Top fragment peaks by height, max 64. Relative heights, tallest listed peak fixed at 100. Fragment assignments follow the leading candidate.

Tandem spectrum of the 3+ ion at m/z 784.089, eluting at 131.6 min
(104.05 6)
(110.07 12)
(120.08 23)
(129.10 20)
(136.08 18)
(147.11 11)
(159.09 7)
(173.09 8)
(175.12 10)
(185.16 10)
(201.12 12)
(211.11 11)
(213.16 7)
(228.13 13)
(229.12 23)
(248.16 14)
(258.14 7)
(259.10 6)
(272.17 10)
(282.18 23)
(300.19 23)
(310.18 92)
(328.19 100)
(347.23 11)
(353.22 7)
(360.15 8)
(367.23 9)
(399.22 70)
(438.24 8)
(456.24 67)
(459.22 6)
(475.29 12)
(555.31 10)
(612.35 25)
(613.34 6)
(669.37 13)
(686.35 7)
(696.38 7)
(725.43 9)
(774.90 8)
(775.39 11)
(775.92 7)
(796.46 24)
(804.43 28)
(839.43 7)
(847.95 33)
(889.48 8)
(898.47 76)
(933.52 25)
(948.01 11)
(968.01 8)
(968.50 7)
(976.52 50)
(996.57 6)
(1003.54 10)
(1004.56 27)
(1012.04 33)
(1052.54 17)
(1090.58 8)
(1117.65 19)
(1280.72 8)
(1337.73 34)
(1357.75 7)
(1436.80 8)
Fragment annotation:
b3	328.19
b3-H2O	310.18
y17 2+	898.47
b4	399.22
b5	456.24
y19 2+	976.52
y12	1337.73
y20 2+	1012.04
y16 2+	847.95
y15 2+	804.43
y9	1004.56
y8	933.52
y5	612.35
y7	796.46
a3	300.19
b2	229.12
y1-H2O	129.10
y10	1117.65
immonium Y	136.08
b12-H2O	1052.54
y2	248.16
int QV	228.13
y12 2+	669.37
immonium H	110.07
a2	201.12
y4	475.29
y18 2+	948.01
y3	347.23
b2-H2O	211.11
y1	147.11
b6	555.31
y6	725.43
int TSGN	360.15
y17-H2O 2+	889.48
y13	1436.80
y19-NH3 2+	968.01
y14 2+	775.92
y16-NH3 2+	839.43
int SVA	258.14
int SGN	259.10
Plausible peptides:
  [Formyl]-ISVAGVTSGNVGYLAHAIHQVTK: probable
PTMs: formylation on the N-terminus; Formula: C104H168N30O32; Bonds covered: 20 of 22; Source protein: Aspartate aminotransferase, mitochondrial (Got2, P05202); Taxon: Mus musculus; Observed mass: 2349.245 Da; Residues whose order the peaks leave open: I1-S2, G12-Y13

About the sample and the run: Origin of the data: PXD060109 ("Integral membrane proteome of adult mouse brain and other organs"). Sample from Mus musculus. Recorded for this sample: genotype: wild type; material: skeletal muscle; extract: integral membrane fraction (carbonate-extracted); time: adult. Digestion protease: trypsin.